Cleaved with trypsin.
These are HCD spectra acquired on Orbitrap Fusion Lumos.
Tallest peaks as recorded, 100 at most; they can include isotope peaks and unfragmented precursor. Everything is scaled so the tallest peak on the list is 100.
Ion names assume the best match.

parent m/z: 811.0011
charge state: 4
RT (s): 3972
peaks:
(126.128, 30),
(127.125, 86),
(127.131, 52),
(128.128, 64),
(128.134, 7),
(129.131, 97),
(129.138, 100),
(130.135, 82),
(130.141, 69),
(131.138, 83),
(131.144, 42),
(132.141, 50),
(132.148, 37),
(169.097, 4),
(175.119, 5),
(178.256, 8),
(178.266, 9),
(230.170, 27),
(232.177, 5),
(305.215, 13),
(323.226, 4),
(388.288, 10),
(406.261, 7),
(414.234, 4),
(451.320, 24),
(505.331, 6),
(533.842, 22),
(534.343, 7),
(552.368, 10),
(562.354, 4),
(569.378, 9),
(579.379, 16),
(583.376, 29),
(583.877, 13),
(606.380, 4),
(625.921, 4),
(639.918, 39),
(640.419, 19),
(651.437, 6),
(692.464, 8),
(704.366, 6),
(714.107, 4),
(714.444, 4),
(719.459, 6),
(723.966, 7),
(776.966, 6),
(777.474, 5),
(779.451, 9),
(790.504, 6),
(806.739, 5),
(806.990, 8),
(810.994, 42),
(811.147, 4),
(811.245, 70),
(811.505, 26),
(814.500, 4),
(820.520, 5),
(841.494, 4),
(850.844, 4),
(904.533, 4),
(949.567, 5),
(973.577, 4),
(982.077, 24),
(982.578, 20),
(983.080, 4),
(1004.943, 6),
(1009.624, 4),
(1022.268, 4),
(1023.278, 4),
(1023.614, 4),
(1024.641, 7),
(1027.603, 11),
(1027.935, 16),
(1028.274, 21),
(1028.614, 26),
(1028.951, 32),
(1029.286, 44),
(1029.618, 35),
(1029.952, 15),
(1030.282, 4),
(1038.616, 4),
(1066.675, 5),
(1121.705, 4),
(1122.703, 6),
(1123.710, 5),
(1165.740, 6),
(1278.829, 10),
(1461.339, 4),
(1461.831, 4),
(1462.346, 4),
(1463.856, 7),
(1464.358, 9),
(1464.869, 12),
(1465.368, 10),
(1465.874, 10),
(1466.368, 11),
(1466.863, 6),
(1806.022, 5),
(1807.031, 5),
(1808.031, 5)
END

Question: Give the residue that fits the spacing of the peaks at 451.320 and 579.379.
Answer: The peaks are 128.059 apart, matching glutamine (Q) with residue mass 128.059.

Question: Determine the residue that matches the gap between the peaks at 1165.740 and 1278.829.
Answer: The residue matching the gap of 113.089 is leucine or isoleucine (L/I), residue mass 113.084.

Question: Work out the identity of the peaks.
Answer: 451.320 [y(1)], 579.379 [y(2)], 692.464 [y(3)], 820.520 [y(4)], 949.567 [y(5)], 776.966 [y(8)^2+], 841.494 [y(9)^2+], 982.077 [y(12)^2+], 1038.616 [y(13)^2+], 406.261 [b(1)], 505.331 [b(2)], 1066.675 [b(4)], 533.842 [b(4)^2+], 1165.740 [b(5)], 583.376 [b(5)^2+], 1278.829 [b(6)], 639.918 [b(6)^2+], 723.966 [b(8)^2+], 562.354 [y(2)-NH3], 806.739 [precursor-NH3^4+], 810.994 [precursor^4+], 169.097 [internal PA], 305.215 [tag ion], 126.128 [tag reporter], 127.125 [tag reporter], 127.131 [tag reporter], 128.128 [tag reporter], 128.134 [tag reporter], 129.131 [tag reporter], 129.138 [tag reporter], 130.135 [tag reporter], 130.141 [tag reporter], 131.138 [tag reporter], 131.144 [tag reporter], 132.141 [tag reporter], 132.148 [tag reporter], 534.343 [b(4)^2+ isotope], 583.877 [b(5)^2+ isotope], 640.419 [b(6)^2+ isotope], 777.474 [y(8)^2+ isotope], 806.990 [precursor-NH3^4+ isotope], 811.245 [precursor^4+ isotope], 982.578 [y(12)^2+ isotope], 983.080 [y(12)^2+ 2nd isotope]

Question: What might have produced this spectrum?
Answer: [TMTpro]-TVK[TMTpro]EVLPALEGNK[TMTpro]EQIQK[TMTpro] [99%]